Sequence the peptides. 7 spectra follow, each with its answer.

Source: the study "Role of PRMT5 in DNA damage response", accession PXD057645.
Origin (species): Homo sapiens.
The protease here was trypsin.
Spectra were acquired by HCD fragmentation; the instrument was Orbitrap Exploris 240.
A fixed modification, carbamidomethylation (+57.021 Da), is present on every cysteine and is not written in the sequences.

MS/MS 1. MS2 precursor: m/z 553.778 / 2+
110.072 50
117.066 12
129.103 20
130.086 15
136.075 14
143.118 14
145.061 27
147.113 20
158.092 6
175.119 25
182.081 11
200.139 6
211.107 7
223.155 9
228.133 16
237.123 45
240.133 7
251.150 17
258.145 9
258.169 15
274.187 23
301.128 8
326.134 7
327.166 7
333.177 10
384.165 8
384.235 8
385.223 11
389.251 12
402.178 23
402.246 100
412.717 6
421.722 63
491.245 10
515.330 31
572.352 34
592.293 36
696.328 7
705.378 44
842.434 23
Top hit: TYHLTSAGEK (0.99)
Protein match: U11/U12 small nuclear ribonucleoprotein 25 kDa protein (SNRNP25, Q9BV90)
Location: 95-104
Order not fixed by the main ion series: T1-Y2, S6-A7, G8-E9
Peak labels:
m/z 110.07: imm H
m/z 129.10: y1-H2O
m/z 130.09: y1-NH3
m/z 136.08: imm Y
m/z 147.11: y1
m/z 223.16: internal-HL-CO
m/z 237.12: a2
m/z 251.15: internal-HL
m/z 258.15: y2-H2O
m/z 301.13: internal-YH
m/z 333.18: y3
m/z 384.17: b3-H2O
m/z 402.18: b3
m/z 412.72: y8-H2O++
m/z 421.72: y8++
m/z 491.25: y5
m/z 592.29: y6
m/z 705.38: y7
m/z 842.43: y8

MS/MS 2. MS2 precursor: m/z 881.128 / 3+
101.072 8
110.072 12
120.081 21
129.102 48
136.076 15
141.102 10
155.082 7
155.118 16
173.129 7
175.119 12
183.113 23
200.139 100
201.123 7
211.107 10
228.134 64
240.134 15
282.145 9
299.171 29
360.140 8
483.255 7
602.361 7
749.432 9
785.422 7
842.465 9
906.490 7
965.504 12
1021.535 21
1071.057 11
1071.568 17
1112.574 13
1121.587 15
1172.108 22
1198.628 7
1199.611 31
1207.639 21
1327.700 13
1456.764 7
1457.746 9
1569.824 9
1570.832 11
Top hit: NLATTVTEEILEKSFSEFGKLER (0.99)
Protein match: Heterogeneous nuclear ribonucleoprotein R (HNRNPR, O43390)
Location: 347-369
Order not fixed by the main ion series: N1-L2, T7-E8, E9-I10, S16-E17, G19-E22
Peak labels:
m/z 120.08: imm F
m/z 173.13: internal-TV-CO
m/z 175.12: y1
m/z 183.11: internal-TV-H2O
m/z 200.14: a2
m/z 201.12: internal-TV
m/z 211.11: b2-NH3
m/z 228.13: b2
m/z 282.15: b3-NH3
m/z 299.17: b3
m/z 360.14: internal-TEE
m/z 483.26: y8++
m/z 602.36: y5
m/z 749.43: y6
m/z 785.42: y13++
m/z 906.49: y15++
m/z 965.50: y8
m/z 1021.54: y17++
m/z 1071.06: y18++
m/z 1112.57: y9
m/z 1121.59: y19++
m/z 1172.11: y20++
m/z 1198.63: y21-H2O++
m/z 1199.61: y10
m/z 1207.64: y21++
m/z 1327.70: y11
m/z 1456.76: y12
m/z 1569.82: y13
m/z 1570.83: y13 M+1

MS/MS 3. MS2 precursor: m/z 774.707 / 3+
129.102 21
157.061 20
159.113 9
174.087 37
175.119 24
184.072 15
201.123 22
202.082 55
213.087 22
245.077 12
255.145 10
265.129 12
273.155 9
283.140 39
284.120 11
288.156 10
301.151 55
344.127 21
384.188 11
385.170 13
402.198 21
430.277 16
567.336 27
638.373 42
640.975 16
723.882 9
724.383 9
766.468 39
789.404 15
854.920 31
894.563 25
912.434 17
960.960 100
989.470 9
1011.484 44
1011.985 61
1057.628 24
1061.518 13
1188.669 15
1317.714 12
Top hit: NSVTPDMMEEMYKKAHAAIR (0.99)
Protein match: Large ribosomal subunit protein uL18 (RPL5, P46777)
Location: 229-248
Order not fixed by the main ion series: N1-S2, A17-I19
Peak labels:
m/z 174.09: a2
m/z 175.12: y1
m/z 184.07: b2-H2O
m/z 201.12: internal-VT
m/z 202.08: b2
m/z 213.09: internal-PD
m/z 273.16: a3
m/z 283.14: b3-H2O
m/z 288.16: internal-SVT
m/z 301.15: b3
m/z 344.13: internal-PDM
m/z 384.19: b4-H2O
m/z 385.17: b4-NH3
m/z 402.20: b4
m/z 430.28: y4
m/z 567.34: y5
m/z 638.37: y6
m/z 723.88: y12++
m/z 724.38: y12++ M+1
m/z 766.47: y7
m/z 789.40: y13++
m/z 854.92: y14++
m/z 894.56: y8
m/z 912.43: y15++
m/z 960.96: y16++
m/z 1011.48: y17++
m/z 1011.99: y17++ M+1
m/z 1057.63: y9
m/z 1188.67: y10
m/z 1317.71: y11

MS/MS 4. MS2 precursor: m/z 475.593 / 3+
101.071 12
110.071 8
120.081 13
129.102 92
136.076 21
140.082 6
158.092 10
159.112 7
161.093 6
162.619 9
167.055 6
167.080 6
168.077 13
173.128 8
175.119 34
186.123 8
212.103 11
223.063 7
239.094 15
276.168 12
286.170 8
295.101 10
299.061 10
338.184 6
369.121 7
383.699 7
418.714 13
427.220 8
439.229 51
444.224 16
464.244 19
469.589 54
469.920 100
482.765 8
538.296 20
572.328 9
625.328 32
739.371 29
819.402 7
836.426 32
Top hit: QGKFKPNSVTYR (0.99)
Protein match: ATP-dependent RNA helicase DHX30 (DHX30, Q7L2E3)
Location: 1038-1049
Order not fixed by the main ion series: Q1-F4
Peak labels:
m/z 101.07: a1
m/z 120.08: imm F
m/z 136.08: imm Y
m/z 158.09: a2
m/z 168.08: b2-H2O
m/z 175.12: y1
m/z 186.12: internal-GK
m/z 212.10: internal-PN
m/z 276.17: internal-KF
m/z 286.17: b5-H2O++
m/z 338.18: y2
m/z 418.71: y7++
m/z 439.23: y3
m/z 444.22: b4-NH3
m/z 469.59: prec-H2O+++
m/z 469.92: prec-NH3+++
m/z 482.77: y8++
m/z 538.30: y4
m/z 625.33: y5
m/z 739.37: y6
m/z 819.40: y7-NH3
m/z 836.43: y7

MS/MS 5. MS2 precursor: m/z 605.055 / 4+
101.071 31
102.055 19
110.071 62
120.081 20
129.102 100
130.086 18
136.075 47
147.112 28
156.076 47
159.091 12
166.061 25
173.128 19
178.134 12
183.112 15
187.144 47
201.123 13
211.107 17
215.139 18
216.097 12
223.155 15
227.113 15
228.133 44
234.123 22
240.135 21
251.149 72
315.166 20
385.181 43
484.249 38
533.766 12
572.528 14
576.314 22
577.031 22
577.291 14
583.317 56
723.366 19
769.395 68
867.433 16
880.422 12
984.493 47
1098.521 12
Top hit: LHTLEEEKEELAQYQKWDK (0.90)
Protein match: Structural maintenance of chromosomes protein 3 (SMC3, Q9UQE7)
Location: 200-218
Order not fixed by the main ion series: L1-H2, T3-E6, E7-L11, A12-Q13, Y14-Q15, K16-D18
Peak labels:
m/z 101.07: imm Q
m/z 102.06: imm E
m/z 110.07: imm H
m/z 129.10: y1-H2O
m/z 130.09: y1-NH3
m/z 136.08: imm Y
m/z 147.11: y1
m/z 159.09: imm W
m/z 216.10: y3-NH3++
m/z 223.16: a2
m/z 251.15: b2
m/z 533.77: y8++
m/z 576.31: y4
m/z 723.37: b6
m/z 867.43: y6

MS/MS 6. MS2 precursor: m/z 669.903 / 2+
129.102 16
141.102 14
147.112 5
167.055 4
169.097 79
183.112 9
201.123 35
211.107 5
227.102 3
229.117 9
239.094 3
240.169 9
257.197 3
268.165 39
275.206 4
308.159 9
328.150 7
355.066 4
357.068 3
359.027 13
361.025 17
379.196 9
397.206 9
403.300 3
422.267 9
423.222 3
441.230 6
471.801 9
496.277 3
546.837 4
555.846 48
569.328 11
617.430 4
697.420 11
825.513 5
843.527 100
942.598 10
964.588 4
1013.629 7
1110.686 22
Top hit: EVPAVPETLKKK (0.99)
Protein match: Large ribosomal subunit protein uL30 (RPL7, P18124)
Location: 10-21
Order not fixed by the main ion series: E1-V2, P6-E7, T8-L9
Peak labels:
m/z 129.10: y1-H2O
m/z 141.10: internal-PA-CO
m/z 147.11: y1
m/z 169.10: internal-PA
m/z 201.12: a2
m/z 211.11: b2-H2O
m/z 227.10: internal-PE
m/z 229.12: b2
m/z 257.20: y2-H2O
m/z 268.17: internal-VPA
m/z 275.21: y2
m/z 308.16: b3-H2O
m/z 328.15: internal-PET
m/z 379.20: b4-H2O
m/z 397.21: b4
m/z 403.30: y3
m/z 422.27: y7++
m/z 441.23: internal-PETL
m/z 471.80: y8++
m/z 496.28: b5
m/z 546.84: y10-H2O++
m/z 555.85: y10++
m/z 569.33: internal-PETLK
m/z 617.43: y5
m/z 697.42: internal-PETLKK
m/z 825.51: y7-H2O
m/z 843.53: y7
m/z 942.60: y8
m/z 1013.63: y9
m/z 1110.69: y10

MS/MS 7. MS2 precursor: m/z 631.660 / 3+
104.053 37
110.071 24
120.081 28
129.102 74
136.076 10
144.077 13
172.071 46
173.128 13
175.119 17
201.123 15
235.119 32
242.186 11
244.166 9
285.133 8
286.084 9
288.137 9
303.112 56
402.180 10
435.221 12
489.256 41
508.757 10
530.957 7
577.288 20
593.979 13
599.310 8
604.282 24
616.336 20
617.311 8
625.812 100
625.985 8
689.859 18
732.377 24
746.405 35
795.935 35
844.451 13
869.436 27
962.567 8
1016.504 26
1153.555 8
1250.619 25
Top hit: NGMVLKPHFHKDWQR (0.99)
Protein match: Large ribosomal subunit protein eL13 (RPL13, P26373)
Location: 6-20
Order not fixed by the main ion series: N1-G2, W13-Q14
Peak labels:
m/z 104.05: imm M
m/z 110.07: imm H
m/z 120.08: imm F
m/z 144.08: a2
m/z 172.07: b2
m/z 175.12: y1
m/z 235.12: internal-PH
m/z 242.19: internal-LK
m/z 285.13: internal-HF
m/z 286.08: b3-NH3
m/z 288.14: internal-GMV
m/z 303.11: b3
m/z 402.18: b4
m/z 435.22: y6++
m/z 489.26: y3
m/z 508.76: y7++
m/z 530.96: y12+++
m/z 577.29: y8++
m/z 604.28: y4
m/z 625.81: y9++
m/z 625.99: prec-NH3+++
m/z 689.86: y10++
m/z 732.38: y5
m/z 746.41: y11++
m/z 795.94: y12++
m/z 869.44: y6
m/z 1016.50: y7
m/z 1153.56: y8
m/z 1250.62: y9